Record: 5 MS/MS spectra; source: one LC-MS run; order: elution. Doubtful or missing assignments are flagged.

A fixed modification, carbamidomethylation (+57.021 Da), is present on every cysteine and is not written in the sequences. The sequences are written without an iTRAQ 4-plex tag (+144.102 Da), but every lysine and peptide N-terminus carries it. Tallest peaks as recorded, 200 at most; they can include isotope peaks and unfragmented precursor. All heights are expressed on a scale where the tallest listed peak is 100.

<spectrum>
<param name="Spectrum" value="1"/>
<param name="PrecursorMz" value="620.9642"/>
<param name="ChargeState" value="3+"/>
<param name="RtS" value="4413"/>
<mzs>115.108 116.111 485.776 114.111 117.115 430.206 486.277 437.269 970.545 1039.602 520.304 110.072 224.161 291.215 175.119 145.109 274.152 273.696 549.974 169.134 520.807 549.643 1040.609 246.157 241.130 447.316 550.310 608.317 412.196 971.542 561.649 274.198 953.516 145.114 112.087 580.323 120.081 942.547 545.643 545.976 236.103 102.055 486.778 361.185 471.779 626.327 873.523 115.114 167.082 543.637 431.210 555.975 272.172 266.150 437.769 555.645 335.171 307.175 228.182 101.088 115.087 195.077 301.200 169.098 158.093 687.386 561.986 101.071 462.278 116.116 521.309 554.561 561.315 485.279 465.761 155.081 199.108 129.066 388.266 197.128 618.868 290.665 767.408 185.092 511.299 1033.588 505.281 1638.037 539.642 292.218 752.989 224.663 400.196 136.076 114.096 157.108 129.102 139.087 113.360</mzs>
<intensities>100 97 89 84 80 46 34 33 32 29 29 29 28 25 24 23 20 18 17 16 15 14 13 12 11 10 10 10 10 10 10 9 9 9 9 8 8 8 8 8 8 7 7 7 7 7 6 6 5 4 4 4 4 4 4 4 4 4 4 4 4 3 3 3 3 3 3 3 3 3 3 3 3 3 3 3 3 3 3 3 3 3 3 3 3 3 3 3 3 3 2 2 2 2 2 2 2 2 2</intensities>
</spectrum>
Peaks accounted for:
  102.055 immonium E
  112.087 immonium R-NH3
  114.111 tag reporter
  115.108 tag reporter
  115.114 tag reporter
  116.111 tag reporter
  116.116 tag reporter
  117.115 tag reporter
  145.109 whole tag
  224.161 y2++
  224.663 y2++ isotope
  246.157 a1+
  274.152 b1+
  291.215 y1+
  292.218 y1+ isotope
  361.185 b2+
  430.206 b3-H3PO4+
  431.210 b3-H3PO4+ isotope
  437.269 y6++
  437.769 y6++ isotope
  447.316 y2+
  471.779 y7-H3PO4++
  520.304 y8-H3PO4++
  520.807 y8-H3PO4++ isotope
  521.309 y8-H3PO4++ 2nd isotope
  626.327 b5-H3PO4+
  873.523 y6+
  942.547 y7-H3PO4+
  1039.602 y8-H3PO4+
  1040.609 y8-H3PO4+ isotope
Rank 1: ESS[Phospho]PVPS[Phospho]PTLDRK
Confidence: secure
Precursor mass error: +1.8 ppm; Explained intensity: 57%; Bond coverage: 5 of 12; Protein: Spectrin beta chain, non-erythrocytic 1 (Sptbn1, Q62261); Measured neutral mass: 1859.871 Da; Order taken from the database: S3-S7, P8-D11

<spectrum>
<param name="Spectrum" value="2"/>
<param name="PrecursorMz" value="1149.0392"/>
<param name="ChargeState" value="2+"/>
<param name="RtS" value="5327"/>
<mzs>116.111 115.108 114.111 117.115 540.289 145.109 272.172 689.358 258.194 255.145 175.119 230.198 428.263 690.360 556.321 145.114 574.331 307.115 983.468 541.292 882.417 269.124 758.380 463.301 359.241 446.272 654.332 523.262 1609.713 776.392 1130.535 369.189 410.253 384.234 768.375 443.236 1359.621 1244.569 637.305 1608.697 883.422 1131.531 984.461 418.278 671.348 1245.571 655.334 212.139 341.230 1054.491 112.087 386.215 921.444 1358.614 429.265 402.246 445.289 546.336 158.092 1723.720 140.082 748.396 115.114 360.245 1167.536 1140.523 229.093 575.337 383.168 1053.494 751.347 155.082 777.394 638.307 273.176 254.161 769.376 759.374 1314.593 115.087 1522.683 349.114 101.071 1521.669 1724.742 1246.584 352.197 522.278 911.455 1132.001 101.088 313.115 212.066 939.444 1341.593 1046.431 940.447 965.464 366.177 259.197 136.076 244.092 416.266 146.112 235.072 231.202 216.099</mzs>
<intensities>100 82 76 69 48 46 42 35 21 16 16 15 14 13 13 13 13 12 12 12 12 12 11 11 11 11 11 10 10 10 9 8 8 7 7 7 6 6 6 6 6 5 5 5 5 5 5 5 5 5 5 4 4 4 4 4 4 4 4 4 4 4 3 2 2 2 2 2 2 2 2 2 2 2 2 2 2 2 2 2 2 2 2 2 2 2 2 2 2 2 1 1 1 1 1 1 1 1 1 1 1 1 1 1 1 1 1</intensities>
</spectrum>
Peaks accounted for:
  101.071 immonium Q
  112.087 immonium R-NH3
  114.111 tag reporter
  115.108 tag reporter
  115.114 tag reporter
  116.111 tag reporter
  117.115 tag reporter
  136.076 immonium Y
  145.109 whole tag
  146.112 whole tag isotope
  155.082 int. PG
  158.092 y1-NH3+
  175.119 y1+
  216.099 int. SQ
  229.093 int. NN
  230.198 a1+
  231.202 a1+ isotope
  244.092 int. QD
  254.161 y2-H2O+
  255.145 y2-NH3+
  258.194 b1+
  259.197 b1+ isotope
  269.124 int. NPG
  272.172 y2+
  273.176 y2+ isotope
  341.230 b2-H2O+
  359.241 b2+
  360.245 b2+ isotope
  366.177 int. PGNP
  369.189 y3-NH3+
  383.168 int. NNPG
  386.215 y3+
  418.278 a3+
  428.263 b3-H2O+
  429.265 b3-H2O+ isotope
  443.236 y4+
  446.272 b3+
  523.262 y5-NH3+
  540.289 y5+
  541.292 y5+ isotope
  546.336 a4+
  556.321 b4-H2O+
  574.331 b4+
  575.337 b4+ isotope
  637.305 y6-NH3+
  638.307 y6-NH3+ isotope
  654.332 y6+
  655.334 y6+ isotope
  671.348 b5-H2O+
  689.358 b5+
  690.360 b5+ isotope
  748.396 a6+
  751.347 y7-NH3+
  758.380 b6-H2O+
  768.375 y7+
  769.376 y7+ isotope
  776.392 b6+
  777.394 b6+ isotope
  882.417 y8+
  883.422 y8+ isotope
  921.444 b7-H2O+
  983.468 y9+
  1053.494 b8+
  1130.535 y10+
  1131.531 y10+ isotope
  1140.523 prec-NH3++
  1167.536 b9+
  1244.569 y11+
  1245.571 y11+ isotope
  1246.584 y11+ 2nd isotope
  1341.593 y12-NH3+
  1358.614 y12+
  1359.621 y12+ isotope
  1521.669 y13+
  1522.683 y13+ isotope
Rank 1: LTSQDSYNNFTNNNPGNPR
Confidence: secure
Precursor mass error: +2.1 ppm; Explained intensity: 88%; Bond coverage: 18 of 18; Protein: BCAS3 microtubule associated cell migration factor (Bcas3, Q8CCN5); Measured neutral mass: 2296.064 Da; Order taken from the database: none

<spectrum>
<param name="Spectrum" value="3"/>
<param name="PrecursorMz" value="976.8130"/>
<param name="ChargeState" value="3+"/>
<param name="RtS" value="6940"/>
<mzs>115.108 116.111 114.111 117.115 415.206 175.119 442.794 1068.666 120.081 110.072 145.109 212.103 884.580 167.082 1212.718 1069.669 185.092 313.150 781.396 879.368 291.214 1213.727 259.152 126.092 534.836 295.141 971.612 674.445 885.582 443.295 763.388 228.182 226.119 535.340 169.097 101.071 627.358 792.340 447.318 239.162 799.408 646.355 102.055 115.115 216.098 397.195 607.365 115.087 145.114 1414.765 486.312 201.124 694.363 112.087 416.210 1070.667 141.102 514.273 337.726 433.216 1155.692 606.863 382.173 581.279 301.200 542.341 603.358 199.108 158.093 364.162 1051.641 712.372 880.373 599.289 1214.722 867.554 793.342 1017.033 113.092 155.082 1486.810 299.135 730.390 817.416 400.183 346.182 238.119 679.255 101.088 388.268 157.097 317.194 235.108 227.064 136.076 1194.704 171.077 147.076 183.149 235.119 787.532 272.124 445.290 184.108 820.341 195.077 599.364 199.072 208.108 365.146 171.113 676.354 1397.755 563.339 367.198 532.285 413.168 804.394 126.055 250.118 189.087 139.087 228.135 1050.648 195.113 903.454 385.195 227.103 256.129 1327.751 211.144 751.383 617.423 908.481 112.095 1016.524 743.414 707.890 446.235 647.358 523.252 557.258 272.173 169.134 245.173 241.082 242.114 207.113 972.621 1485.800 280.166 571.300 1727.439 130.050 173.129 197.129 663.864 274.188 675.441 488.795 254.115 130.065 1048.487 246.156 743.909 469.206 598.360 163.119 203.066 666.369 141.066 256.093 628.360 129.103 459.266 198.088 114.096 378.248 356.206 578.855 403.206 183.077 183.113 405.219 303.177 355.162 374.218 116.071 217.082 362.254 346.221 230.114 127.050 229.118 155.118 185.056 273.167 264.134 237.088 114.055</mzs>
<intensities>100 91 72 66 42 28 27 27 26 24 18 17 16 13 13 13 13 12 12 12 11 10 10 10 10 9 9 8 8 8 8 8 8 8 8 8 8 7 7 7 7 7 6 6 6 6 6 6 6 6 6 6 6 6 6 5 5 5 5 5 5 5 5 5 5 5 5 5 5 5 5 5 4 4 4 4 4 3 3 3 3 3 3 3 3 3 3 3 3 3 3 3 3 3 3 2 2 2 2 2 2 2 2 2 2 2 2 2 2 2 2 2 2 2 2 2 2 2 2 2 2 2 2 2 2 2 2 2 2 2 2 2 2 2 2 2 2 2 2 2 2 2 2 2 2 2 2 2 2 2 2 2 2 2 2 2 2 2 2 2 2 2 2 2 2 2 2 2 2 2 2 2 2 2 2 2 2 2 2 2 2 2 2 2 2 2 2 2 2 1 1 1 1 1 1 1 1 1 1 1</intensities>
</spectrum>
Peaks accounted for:
  112.087 immonium R-NH3
  114.111 tag reporter
  115.108 tag reporter
  115.115 tag reporter
  116.111 tag reporter
  117.115 tag reporter
  120.081 immonium F
  145.109 whole tag
  157.097 int. PS-CO
  158.093 y1-NH3+
  167.082 int. PS-H2O
  171.077 int. TS-H2O
  171.113 int. LG
  173.129 int. SI-CO
  175.119 y1+
  183.113 int. SI-H2O
  183.149 int. PL-CO
  184.108 int. PN-CO
  185.056 int. SD-H2O
  185.092 int. PS
  189.087 int. TS
  198.088 int. NT-H2O
  201.124 int. SI
  203.066 int. SD
  207.113 int. SF-CO
  211.144 int. PL
  212.103 int. PN
  216.098 int. NT
  228.135 int. LGG
  235.108 int. SF
  242.114 int. GSP
  254.115 int. SPS-H2O
  259.152 b1+
  272.124 int. SPS
  295.141 int. PNT-H2O
  299.135 int. SPN
  313.150 int. PNT
  337.726 y5++
  346.182 b2+
  400.183 int. SPNT
  415.206 b3-H3PO4+
  416.210 b3-H3PO4+ isotope
  442.794 y7++
  443.295 y7++ isotope
  447.318 y2+
  486.312 y8++
  534.836 y9++
  535.340 y9++ isotope
  599.289 b5-H3PO4+
  606.863 y11++
  607.365 y11++ isotope
  617.423 y4+
  674.445 y5+
  679.255 b5-H2O+
  707.890 y13++
  712.372 b6-H3PO4+
  743.414 y14++
  743.909 y14++ isotope
  787.532 y6+
  792.340 b6-H2O+
  793.342 b6-H2O+ isotope
  799.408 b7-H3PO4+
  867.554 y7-NH3+
  879.368 b7-H2O+
  880.373 b7-H2O+ isotope
  884.580 y7+
  885.582 y7+ isotope
  971.612 y8+
  972.621 y8+ isotope
  1016.524 y19++
  1017.033 y19++ isotope
  1050.648 y9-H2O+
  1051.641 y9-NH3+
  1068.666 y9+
  1069.669 y9+ isotope
  1070.667 y9+ 2nd isotope
  1155.692 y10+
  1194.704 y11-H2O+
  1212.718 y11+
  1213.727 y11+ isotope
  1214.722 y11+ 2nd isotope
  1327.751 y12+
  1397.755 y13-NH3+
Rank 1: NSS[Phospho]PSISPNTSFASDGSPSPLGGIKR
Confidence: favoured
Competing matches: NSSPS[Phospho]ISPNTSFASDGSPSPLGGIKR, outside chance; NSSPSIS[Phospho]PNTSFASDGSPSPLGGIKR, outside chance
The fragments leave the site open.
Protein: 5'-3' exoribonuclease 2 (Xrn2, Q9DBR1); Measured neutral mass: 2927.417 Da

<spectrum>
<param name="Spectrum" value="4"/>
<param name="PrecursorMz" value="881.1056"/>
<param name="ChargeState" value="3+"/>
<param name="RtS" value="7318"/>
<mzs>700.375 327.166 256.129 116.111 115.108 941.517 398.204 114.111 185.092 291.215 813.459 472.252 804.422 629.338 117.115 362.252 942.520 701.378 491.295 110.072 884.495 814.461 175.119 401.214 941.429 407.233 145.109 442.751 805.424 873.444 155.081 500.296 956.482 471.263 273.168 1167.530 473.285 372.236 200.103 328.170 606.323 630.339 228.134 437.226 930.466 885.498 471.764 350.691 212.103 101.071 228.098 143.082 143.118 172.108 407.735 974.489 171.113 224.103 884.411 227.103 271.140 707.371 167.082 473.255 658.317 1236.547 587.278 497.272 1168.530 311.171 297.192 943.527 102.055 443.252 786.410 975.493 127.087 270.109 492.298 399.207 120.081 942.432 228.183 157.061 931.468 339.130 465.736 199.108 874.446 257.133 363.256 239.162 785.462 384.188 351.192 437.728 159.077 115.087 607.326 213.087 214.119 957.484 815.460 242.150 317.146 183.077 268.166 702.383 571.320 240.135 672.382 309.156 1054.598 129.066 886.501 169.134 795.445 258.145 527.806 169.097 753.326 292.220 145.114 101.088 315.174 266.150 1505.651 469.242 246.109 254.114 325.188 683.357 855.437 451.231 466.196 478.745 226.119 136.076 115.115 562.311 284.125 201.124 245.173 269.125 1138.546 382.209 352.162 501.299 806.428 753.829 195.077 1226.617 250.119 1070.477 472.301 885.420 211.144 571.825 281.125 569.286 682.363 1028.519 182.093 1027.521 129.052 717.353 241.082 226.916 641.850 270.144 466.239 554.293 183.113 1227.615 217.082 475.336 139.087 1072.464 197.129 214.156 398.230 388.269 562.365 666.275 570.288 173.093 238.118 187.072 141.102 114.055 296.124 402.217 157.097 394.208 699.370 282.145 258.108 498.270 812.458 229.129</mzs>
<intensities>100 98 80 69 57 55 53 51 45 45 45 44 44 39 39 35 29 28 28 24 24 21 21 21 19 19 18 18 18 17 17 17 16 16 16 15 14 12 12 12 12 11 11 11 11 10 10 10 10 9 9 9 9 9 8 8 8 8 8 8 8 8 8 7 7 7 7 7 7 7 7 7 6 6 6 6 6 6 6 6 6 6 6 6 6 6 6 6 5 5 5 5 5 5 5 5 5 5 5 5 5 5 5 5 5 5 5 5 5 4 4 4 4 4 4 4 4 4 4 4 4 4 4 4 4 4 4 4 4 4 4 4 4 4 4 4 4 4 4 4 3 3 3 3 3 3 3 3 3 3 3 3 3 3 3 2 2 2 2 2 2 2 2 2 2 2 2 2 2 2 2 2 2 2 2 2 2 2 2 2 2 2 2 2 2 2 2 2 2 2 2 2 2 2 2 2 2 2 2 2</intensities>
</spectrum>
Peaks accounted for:
  101.071 immonium Q
  102.055 immonium E
  114.111 tag reporter
  115.108 tag reporter
  115.115 tag reporter
  116.111 tag reporter
  117.115 tag reporter
  145.109 whole tag
  228.098 int. SSA-H2O
  240.135 int. GIS-H2O
  242.150 int. IAG
  245.173 a1+
  246.109 int. SSA
  258.145 int. GIS
  271.140 int. AAQ
  273.168 b1+
  291.215 y1+
  292.220 y1+ isotope
  317.146 int. SSAA
  362.252 y2+
  363.256 y2+ isotope
  372.236 b2+
  437.226 y7-H3PO4++
  437.728 y7-H3PO4++ isotope
  472.301 a3+
  473.285 y3-H2O+
  491.295 y3+
  492.298 y3+ isotope
  500.296 b3+
  501.299 b3+ isotope
  606.323 y4+
  607.326 y4+ isotope
  629.338 b4+
  630.339 b4+ isotope
  672.382 a5+
  682.363 b5-H2O+
  700.375 b5+
  701.378 b5+ isotope
  702.383 b5+ 2nd isotope
  707.371 y5+
  785.462 a6+
  786.410 y6-H2O+
  795.445 b6-H2O+
  804.422 y6+
  805.424 y6+ isotope
  806.428 y6+ 2nd isotope
  813.459 b6+
  814.461 b6+ isotope
  815.460 b6+ 2nd isotope
  873.444 y7-H3PO4+
  874.446 y7-H3PO4+ isotope
  884.495 b7+
  885.498 b7+ isotope
  886.501 b7+ 2nd isotope
  941.517 b8+
  942.520 b8+ isotope
  943.527 b8+ 2nd isotope
  974.489 y8-H3PO4+
  975.493 y8-H3PO4+ isotope
  1054.598 b9+
  1072.464 y8+
Rank 1: QVQEAIAGISSAAQATS[Phospho]PTDEAK
Confidence: secure
Precursor mass error: +2.4 ppm; Explained intensity: 50%; Bond coverage: 16 of 22; Protein: Catenin alpha-2 (Ctnna2, Q61301); Measured neutral mass: 2640.295 Da; Order taken from the database: S10-A15, T16-S17

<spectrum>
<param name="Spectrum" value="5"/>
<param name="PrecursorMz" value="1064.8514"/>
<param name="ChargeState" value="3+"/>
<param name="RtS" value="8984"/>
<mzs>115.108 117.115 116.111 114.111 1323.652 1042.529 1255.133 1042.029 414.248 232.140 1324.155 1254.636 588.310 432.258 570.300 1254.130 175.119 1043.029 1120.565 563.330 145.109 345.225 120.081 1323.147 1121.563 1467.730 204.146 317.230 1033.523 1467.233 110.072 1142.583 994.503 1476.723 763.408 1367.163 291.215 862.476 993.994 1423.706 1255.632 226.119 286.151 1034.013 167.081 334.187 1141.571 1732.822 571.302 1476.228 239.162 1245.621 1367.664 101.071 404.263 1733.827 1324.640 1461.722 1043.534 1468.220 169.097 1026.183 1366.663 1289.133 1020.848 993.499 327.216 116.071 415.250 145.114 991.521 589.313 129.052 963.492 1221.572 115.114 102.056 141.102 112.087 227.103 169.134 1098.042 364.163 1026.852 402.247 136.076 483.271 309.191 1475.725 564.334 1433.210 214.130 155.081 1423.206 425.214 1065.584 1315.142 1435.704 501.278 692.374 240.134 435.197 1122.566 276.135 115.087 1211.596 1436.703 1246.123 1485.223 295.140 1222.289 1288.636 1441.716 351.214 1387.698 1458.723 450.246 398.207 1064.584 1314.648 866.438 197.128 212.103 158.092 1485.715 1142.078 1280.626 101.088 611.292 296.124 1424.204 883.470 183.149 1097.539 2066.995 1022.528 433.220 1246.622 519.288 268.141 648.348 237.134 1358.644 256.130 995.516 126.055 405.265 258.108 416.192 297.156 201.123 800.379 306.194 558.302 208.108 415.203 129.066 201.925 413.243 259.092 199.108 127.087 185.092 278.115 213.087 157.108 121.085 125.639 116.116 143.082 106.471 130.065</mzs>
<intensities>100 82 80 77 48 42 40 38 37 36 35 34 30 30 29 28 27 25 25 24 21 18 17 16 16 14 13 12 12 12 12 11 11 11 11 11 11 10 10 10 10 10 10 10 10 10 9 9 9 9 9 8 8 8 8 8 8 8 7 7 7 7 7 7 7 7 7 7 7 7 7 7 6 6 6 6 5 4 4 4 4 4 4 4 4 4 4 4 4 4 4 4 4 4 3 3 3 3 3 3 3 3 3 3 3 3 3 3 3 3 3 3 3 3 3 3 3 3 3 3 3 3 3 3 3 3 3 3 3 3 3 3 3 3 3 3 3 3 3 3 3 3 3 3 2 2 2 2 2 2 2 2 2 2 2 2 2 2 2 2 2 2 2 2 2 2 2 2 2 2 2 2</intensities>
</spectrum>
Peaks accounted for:
  101.071 immonium Q
  102.056 immonium E
  112.087 immonium R-NH3
  114.111 tag reporter
  115.108 tag reporter
  115.114 tag reporter
  116.111 tag reporter
  116.116 tag reporter
  117.115 tag reporter
  120.081 immonium F
  121.085 immonium F isotope
  141.102 int. PA-CO
  145.109 whole tag
  157.108 y1-H2O+
  158.092 y1-NH3+
  169.097 int. PA
  175.119 y1+
  201.123 int. LS
  204.146 a1+
  226.119 int. PQ
  232.140 b1+
  259.092 int. EE
  276.135 int. FQ
  286.151 y2-NH3+
  297.156 int. PQA
  317.230 a2+
  327.216 b2-H2O+
  345.225 b2+
  351.214 int. PPR
  404.263 a3+
  405.265 a3+ isotope
  414.248 b3-H2O+
  415.250 b3-H2O+ isotope
  425.214 int. PQAQ
  432.258 b3+
  433.220 y3-NH3+
  450.246 y3+
  501.278 b4-H2O+
  519.288 b4+
  563.330 y4+
  564.334 y4+ isotope
  588.310 b5-H3PO4+
  589.313 b5-H3PO4+ isotope
  648.348 int. PPRPAE
  692.374 y5+
  763.408 y6+
  862.476 y7+
  991.521 y8+
  993.499 y17++
  993.994 y17++ isotope
  994.503 y17++ 2nd isotope
  1033.523 y18-NH3++
  1042.029 y18++
  1042.529 y18++ isotope
  1043.029 y18++ 2nd isotope
  1043.534 y18++ 3rd isotope
  1097.539 y19-NH3++
  1098.042 y19-NH3++ isotope
  1120.565 y9+
  1121.563 y9+ isotope
  1122.566 y9+ 2nd isotope
  1141.571 y20++
  1142.078 y20++ isotope
  1245.621 y22-NH3++
  1246.123 y22-NH3++ isotope
  1246.622 y22-NH3++ 2nd isotope
  1254.130 y22++
  1254.636 y22++ isotope
  1255.133 y22++ 2nd isotope
  1255.632 y22++ 3rd isotope
  1288.636 y23-H3PO4++
  1289.133 y23-H3PO4++ isotope
  1435.704 y12+
  1436.703 y12+ isotope
  1732.822 y15+
  1733.827 y15+ isotope
Rank 1: SLSSS[Phospho]PQAQPPRPAELSDEEVAELFQR
Confidence: secure
Precursor mass error: +2.1 ppm; Explained intensity: 67%; Bond coverage: 18 of 26; Protein: GRIP1-associated protein 1 (Gripap1, Q8VD04); Measured neutral mass: 3191.532 Da; Order taken from the database: P6-Q7, A8-Q9, P11-R12, P13-E15, L16-D18, F25-Q26

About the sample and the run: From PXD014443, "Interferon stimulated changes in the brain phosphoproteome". The biological material was derived from Mus musculus. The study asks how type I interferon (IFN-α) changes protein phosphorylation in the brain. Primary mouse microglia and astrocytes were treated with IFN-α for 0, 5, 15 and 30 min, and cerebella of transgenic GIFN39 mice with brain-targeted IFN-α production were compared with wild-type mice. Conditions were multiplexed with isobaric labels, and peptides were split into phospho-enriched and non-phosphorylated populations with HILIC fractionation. Conditions of this sample: material: primary astrocytes; extract: singly phosphorylated peptides; fraction: 2. Cleavage enzyme: trypsin. The data come from Q Exactive.